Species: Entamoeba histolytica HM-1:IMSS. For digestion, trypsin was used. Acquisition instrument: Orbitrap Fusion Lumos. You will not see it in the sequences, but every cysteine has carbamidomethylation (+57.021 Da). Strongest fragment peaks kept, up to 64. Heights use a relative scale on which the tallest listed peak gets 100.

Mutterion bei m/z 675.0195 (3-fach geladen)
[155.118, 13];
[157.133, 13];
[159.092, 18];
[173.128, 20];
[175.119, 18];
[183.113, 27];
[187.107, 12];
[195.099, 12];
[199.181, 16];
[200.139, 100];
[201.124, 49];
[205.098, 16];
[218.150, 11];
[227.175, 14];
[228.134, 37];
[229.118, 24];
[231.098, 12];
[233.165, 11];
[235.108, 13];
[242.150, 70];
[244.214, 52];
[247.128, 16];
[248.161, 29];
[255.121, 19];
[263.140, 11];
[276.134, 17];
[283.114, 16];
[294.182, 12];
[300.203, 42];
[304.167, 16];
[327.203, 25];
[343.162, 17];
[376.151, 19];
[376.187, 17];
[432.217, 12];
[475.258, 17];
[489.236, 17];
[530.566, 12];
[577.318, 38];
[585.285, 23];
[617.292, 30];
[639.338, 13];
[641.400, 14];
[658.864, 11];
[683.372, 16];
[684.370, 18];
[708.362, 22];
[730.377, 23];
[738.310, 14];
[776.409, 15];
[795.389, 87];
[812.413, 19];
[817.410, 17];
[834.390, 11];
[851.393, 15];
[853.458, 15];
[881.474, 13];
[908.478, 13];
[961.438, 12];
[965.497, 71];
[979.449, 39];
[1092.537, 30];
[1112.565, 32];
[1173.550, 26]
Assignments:
248.161: y2
577.318: y5
708.362: y6
795.389: y7
908.478: y8
965.497: y9
1112.565: y10
228.134: b2
327.203: b3
683.372: b6
812.413: b7
200.139: a2
304.167: int VFG
343.162: int VEN
376.187: int EVF
Candidate: NIVENLEVFGLSMTEVTK
Est. probability: 0.99
Competing matches: none found
Modified residues: none | Chemical formula: C89H147N21O30S | Calculated monoisotopic mass: 2022.0343 Da | Mass error: +1.1 ppm | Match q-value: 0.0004 | Taxon: Entamoeba histolytica | Order not shown by the fragments: N1-I2, E4-L6, T14-V16, T17-K18